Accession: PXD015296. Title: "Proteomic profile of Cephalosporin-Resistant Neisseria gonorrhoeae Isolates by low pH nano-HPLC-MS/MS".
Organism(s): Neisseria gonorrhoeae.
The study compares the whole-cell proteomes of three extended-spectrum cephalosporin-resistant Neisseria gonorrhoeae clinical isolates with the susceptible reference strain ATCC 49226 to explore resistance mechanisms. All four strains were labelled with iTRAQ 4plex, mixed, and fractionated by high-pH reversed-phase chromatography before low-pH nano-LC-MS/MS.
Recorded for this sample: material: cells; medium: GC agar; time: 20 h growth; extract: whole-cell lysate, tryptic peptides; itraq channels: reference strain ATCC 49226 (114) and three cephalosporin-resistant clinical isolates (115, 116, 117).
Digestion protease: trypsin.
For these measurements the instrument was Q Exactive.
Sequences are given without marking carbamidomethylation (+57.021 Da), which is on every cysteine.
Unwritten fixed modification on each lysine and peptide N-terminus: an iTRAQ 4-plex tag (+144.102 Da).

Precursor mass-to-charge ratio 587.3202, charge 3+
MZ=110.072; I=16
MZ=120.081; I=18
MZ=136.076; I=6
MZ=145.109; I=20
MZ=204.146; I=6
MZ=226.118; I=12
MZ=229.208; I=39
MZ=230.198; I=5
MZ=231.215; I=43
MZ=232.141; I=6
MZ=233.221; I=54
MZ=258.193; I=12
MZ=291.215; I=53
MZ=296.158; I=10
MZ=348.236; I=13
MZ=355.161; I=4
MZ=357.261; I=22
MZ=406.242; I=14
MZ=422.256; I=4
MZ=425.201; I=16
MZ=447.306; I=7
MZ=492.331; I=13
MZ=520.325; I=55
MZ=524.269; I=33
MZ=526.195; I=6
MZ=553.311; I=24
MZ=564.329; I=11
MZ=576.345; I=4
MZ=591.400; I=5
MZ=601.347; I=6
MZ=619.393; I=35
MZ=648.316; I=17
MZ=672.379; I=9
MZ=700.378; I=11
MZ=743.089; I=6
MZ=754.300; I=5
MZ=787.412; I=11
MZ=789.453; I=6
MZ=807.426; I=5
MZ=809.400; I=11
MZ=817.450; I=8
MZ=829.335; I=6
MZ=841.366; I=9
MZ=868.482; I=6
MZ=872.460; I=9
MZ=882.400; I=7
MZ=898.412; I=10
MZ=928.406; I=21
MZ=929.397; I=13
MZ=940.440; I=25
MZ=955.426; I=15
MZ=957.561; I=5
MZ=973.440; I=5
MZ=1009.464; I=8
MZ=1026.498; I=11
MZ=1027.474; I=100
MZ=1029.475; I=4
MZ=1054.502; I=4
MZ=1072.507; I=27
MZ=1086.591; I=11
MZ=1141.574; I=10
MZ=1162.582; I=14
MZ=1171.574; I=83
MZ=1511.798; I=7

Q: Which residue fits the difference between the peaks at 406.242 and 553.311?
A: The two peaks differ by 147.069; this matches phenylalanine (F), residue mass 147.068.

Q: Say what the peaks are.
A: 120.081 -> imm F | 136.076 -> imm Y | 145.109 -> tag ion | 230.198 -> a1 | 258.193 -> b1 | 291.215 -> y1 | 355.161 -> PQE internal | 357.261 -> b2 | 406.242 -> y2 | 492.331 -> a3 | 520.325 -> b3 | 553.311 -> y3 | 591.400 -> a4 | 619.393 -> b4 | 700.378 -> y4 | 787.412 -> y5 | 1026.498 -> y7-H2O | 1141.574 -> y8

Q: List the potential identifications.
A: IVYVPQESFFDK
Estimated confidence: 99%
Competing matches: none

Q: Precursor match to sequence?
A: Calculated m/z: 587.3218; error: -2.7 ppm.

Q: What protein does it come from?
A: ATP-binding protein Uup (uup, A0AB74E7Y1), residues 68 to 79 (shared; other genes: 1).

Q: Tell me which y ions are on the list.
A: y1, y2, y3, y4, y5 and y8.

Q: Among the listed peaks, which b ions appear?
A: b1, b2, b3 and b4.